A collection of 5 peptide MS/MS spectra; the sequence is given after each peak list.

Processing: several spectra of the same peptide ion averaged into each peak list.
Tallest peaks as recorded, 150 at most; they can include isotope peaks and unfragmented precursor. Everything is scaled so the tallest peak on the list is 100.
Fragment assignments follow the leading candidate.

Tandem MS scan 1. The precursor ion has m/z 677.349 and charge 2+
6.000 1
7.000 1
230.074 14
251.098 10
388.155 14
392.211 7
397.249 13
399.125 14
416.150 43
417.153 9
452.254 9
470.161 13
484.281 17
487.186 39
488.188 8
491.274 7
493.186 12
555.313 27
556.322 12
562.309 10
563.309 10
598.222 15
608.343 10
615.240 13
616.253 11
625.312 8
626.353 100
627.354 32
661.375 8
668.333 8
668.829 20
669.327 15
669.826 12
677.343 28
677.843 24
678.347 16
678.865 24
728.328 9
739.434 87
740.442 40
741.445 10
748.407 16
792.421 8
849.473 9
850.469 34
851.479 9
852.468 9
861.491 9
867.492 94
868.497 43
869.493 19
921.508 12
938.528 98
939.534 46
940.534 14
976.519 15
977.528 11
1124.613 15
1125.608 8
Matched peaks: 397.249 y3 +HLK, 484.281 y4 +S, 555.313 y5 +A, 626.353 y6 +A, 739.434 y7 +I, 867.492 y8 +Q, 938.528 y9 +A, 1124.613 y10 +W, 230.074 b2 +DN, 416.150 b3 +W, 487.186 b4 +A, 615.240 b5 +Q, 728.328 b6 +I, 608.343 y6-H2O, 849.473 y8-H2O, 850.469 y8-NH3, 921.508 y9-NH3, 399.125 b3-NH3, 470.161 b4-NH3, 598.222 b5-NH3, 388.155 a3, 668.333 parent-H2O++, 668.829 parent-NH3++, 677.343 parent++, 417.153 b3 M+1, 488.188 b4 M+1, 556.322 y5 M+1, 616.253 b5 M+1, 627.354 y6 M+1, 669.327 parent-NH3++ M+1, 669.826 parent-NH3++ M+2, 677.843 parent++ M+1, 678.347 parent++ M+2, 740.442 y7 M+1, 741.445 y7 M+2, 851.479 y8-NH3 M+1, 852.468 y8-NH3 M+2, 868.497 y8 M+1, 869.493 y8 M+2, 939.534 y9 M+1, 940.534 y9 M+2, 1125.608 y10 M+1
Putative IDs: {"DNWAQIAASHLK": 0.99}
Modifications: none | Chemical formula: C60H92N18O18 | Residues the ladder does not order: D1-N2, H10-K12

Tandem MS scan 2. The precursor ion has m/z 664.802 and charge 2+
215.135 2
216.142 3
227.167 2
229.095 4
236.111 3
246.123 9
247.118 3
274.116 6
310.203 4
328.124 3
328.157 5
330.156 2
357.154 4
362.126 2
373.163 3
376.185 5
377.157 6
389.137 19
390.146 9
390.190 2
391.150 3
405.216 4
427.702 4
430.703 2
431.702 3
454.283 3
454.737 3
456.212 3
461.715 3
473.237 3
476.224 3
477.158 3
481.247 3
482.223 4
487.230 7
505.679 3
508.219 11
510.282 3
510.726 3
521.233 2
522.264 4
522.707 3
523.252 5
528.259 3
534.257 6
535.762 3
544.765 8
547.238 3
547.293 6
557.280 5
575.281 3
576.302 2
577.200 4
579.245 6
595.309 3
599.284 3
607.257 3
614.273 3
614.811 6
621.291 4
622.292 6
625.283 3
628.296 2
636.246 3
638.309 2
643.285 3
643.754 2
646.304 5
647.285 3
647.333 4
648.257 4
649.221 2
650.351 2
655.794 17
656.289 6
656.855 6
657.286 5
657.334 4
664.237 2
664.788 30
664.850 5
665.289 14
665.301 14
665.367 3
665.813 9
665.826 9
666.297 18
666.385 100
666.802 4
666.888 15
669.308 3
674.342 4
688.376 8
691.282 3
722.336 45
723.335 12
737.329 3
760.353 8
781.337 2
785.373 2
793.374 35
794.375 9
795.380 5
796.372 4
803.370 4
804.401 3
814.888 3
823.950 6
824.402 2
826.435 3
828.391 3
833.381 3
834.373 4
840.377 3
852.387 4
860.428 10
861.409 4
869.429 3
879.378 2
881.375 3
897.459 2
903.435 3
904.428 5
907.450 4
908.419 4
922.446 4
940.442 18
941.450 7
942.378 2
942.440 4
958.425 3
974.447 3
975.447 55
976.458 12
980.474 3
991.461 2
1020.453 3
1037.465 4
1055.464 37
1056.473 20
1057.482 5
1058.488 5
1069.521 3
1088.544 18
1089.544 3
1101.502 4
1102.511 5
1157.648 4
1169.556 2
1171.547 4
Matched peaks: 405.216 y3 +MVR, 534.257 y4 +E, 621.291 y5 +S, 722.336 y6 +T, 793.374 y7 +A, 940.442 y8 +F, 1055.464 y9 +D, 274.116 b2 +C(cam)L, 389.137 b3 +D, 607.257 b5 +FA, 922.446 y8-H2O, 461.715 y8-H2O++, 1037.465 y9-H2O, 246.123 a2, 579.245 a5, 655.794 parent-H2O++, 664.788 parent++, 376.185 int(LDF), 390.146 b3 M+1, 391.150 b3 M+2, 656.289 parent-H2O++ M+1, 665.289 parent++ M+1, 665.301 parent++ M+1, 665.813 parent++ M+2, 723.335 y6 M+1, 794.375 y7 M+1, 795.380 y7 M+2, 796.372 y7 M+3, 941.450 y8 M+1, 942.440 y8 M+2, 1056.473 y9 M+1, 1057.482 y9 M+2, 1058.488 y9 M+3
Putative IDs: {"C(cam)LDFATSEMVR": 0.99}
Modifications: carbamidomethylation on C1 | Chemical formula: C55H89N15O19S2 | Residues the ladder does not order: C1-L2, M9-R11

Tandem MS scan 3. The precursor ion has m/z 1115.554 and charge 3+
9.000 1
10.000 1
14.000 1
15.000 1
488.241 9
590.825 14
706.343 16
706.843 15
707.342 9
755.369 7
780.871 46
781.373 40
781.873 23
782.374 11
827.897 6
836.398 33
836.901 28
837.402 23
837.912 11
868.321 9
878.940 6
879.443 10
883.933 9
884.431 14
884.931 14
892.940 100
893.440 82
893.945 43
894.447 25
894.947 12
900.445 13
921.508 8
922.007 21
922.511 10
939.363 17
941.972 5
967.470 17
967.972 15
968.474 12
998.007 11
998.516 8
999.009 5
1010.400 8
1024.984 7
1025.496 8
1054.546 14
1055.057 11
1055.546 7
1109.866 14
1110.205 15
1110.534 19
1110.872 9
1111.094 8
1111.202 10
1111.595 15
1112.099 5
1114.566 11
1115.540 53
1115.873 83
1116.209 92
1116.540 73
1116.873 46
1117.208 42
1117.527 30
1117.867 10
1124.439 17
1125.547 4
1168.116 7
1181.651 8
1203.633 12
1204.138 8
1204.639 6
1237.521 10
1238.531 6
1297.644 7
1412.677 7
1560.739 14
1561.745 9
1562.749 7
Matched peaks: 868.321 y7, 939.363 y8 +A, 1010.400 y9 +A, 1124.439 y10 +N, 1237.521 y11 +L, 1560.739 y14 +PIL, 780.871 y14++, 967.470 y17++ +PYI, 900.445 b8, 1125.547 b10 +PQ, 1297.644 b12 +TA, 706.343 b13++ +N, 836.398 b15++ +PY, 892.940 b16++ +I, 998.007 b18++ +PI, 1054.546 b19++ +L, 1111.094 b20++ +L, 1168.116 b21++ +N, 1203.633 b22++ +A, 827.897 b15-NH3++, 883.933 b16-H2O++, 884.431 b16-NH3++, 1109.866 parent-NH3+++, 1115.540 parent+++, 488.241 int(NPYI), 706.843 b13++ M+1, 707.342 b13++ M+2, 781.373 y14++ M+1, 781.873 y14++ M+2, 782.374 y14++ M+3, 836.901 b15++ M+1, 837.402 b15++ M+2, 837.912 b15++ M+3, 884.931 b16-NH3++ M+1, 893.440 b16++ M+1, 893.945 b16++ M+2, 894.447 b16++ M+3, 967.972 y17++ M+1, 968.474 y17++ M+2, 998.516 b18++ M+1, 999.009 b18++ M+2, 1055.057 b19++ M+1, 1055.546 b19++ M+2, 1110.205 parent-NH3+++ M+1, 1110.534 parent-NH3+++ M+2, 1110.872 parent-NH3+++ M+3, 1111.595 b20++ M+1, 1112.099 b20++ M+2, 1115.873 parent+++ M+1, 1116.209 parent+++ M+2, 1116.540 parent+++ M+3, 1204.138 b22++ M+1, 1204.639 b22++ M+2, 1238.531 y11 M+1, 1561.745 y14 M+1, 1562.749 y14 M+2
Putative IDs: {"AILHQSYSPQTANPYIPILLNAAC(cam)DETSEK": 0.90}
Modifications: carbamidomethylation on C24 | Chemical formula: C147H230N38O49S | Residues the ladder does not order: A1-S8, P9-Q10, T11-A12, P14-Y15, P17-I18, C24-K30

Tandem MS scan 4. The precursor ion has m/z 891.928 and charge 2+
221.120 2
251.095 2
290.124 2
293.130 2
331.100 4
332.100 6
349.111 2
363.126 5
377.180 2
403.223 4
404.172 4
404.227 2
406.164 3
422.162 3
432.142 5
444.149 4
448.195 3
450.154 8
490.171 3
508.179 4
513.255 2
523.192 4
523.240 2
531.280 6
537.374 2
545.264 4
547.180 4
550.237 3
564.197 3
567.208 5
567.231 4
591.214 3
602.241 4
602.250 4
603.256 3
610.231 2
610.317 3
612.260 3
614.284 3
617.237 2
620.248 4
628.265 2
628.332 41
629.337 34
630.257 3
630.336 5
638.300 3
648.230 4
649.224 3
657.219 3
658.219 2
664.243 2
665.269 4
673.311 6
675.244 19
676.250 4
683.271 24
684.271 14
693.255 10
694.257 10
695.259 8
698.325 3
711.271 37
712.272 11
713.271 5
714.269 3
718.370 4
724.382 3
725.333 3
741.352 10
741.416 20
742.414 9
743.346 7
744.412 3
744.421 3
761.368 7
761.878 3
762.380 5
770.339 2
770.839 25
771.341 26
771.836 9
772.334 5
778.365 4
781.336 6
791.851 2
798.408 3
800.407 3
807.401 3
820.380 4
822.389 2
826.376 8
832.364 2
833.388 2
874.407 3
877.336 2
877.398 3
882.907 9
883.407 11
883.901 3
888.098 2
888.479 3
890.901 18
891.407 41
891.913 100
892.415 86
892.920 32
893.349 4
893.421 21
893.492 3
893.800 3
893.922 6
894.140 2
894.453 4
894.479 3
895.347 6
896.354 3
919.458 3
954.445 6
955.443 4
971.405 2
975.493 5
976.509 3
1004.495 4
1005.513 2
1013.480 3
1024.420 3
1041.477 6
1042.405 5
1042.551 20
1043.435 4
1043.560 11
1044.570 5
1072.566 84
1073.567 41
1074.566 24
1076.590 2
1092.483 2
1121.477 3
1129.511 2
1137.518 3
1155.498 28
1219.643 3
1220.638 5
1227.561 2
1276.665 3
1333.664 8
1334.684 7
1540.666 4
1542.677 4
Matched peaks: 403.223 y3 +VER, 531.280 y5 +GA, 628.332 y6 +P, 741.416 y7 +L, 888.479 y8 +F, 975.493 y9 +S, 1072.566 y10 +P, 1219.643 y11 +F, 610.317 y11++, 1276.665 y12 +G, 1333.664 y13 +G, 761.368 y15++ +ST, 349.111 b3 +C(cam)TS, 450.154 b4 +T, 564.197 b6 +GG, 711.271 b7 +F, 895.347 b9 +PS, 1042.405 b10 +F, 1155.498 b11 +L, 724.382 y7-NH3, 331.100 b3-H2O, 432.142 b4-H2O, 693.255 b7-H2O, 877.336 b9-H2O, 1024.420 b10-H2O, 422.162 a4, 683.271 a7, 882.907 parent-H2O++, 883.407 parent-NH3++, 891.913 parent++, 629.337 y6 M+1, 630.336 y6 M+2, 684.271 a7 M+1, 712.272 b7 M+1, 713.271 b7 M+2, 714.269 b7 M+3, 742.414 y7 M+1, 761.878 y15++ M+1, 762.380 y15++ M+2, 883.901 parent-NH3++ M+1, 892.415 parent++ M+1, 892.920 parent++ M+2, 893.421 parent++ M+3, 896.354 b9 M+1, 976.509 y9 M+1, 1073.567 y10 M+1, 1074.566 y10 M+2, 1334.684 y13 M+1
Putative IDs: {"C(cam)TSTGGFPSFLPGAVER": 0.99}
Modifications: carbamidomethylation on C1 | Chemical formula: C78H119N21O25S | Residues the ladder does not order: C1-T2, G13-A14, V15-R17

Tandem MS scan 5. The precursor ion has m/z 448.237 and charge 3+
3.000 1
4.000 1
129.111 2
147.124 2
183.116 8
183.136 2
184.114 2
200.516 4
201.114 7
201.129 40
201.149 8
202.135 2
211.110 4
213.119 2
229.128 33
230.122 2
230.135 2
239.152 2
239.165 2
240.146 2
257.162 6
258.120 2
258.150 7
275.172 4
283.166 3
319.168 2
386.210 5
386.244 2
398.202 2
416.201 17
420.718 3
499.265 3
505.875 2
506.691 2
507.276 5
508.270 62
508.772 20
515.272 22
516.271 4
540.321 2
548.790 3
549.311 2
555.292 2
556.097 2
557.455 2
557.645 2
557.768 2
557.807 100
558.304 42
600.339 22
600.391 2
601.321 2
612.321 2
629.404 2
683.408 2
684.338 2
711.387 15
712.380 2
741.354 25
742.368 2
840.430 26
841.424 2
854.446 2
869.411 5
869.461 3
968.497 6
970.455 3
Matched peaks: 275.172 y2 +QK, 600.339 y5 +PVE, 508.270 y9++, 557.807 y10++ +V, 229.128 b2 +DL, 840.430 b8, 420.718 b8++, 257.162 y2-H2O, 258.150 y2-NH3, 386.210 y3-H2O, 854.446 y7-NH3, 499.265 y9-H2O++, 548.790 y10-H2O++, 211.110 b2-H2O, 201.129 a2, 202.135 a2 M+1, 230.135 b2 M+1, 508.772 y9++ M+1, 558.304 y10++ M+1, 841.424 b8 M+1
Putative IDs: {"DLVGSRDPVEQK": 0.90}
Modifications: none | Chemical formula: C56H95N17O21 | Residues the ladder does not order: D1-L2, G4-D7, V9-E10, Q11-K12

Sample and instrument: Sampled organism(s): Zea mays. Peptide fragmentation: CID.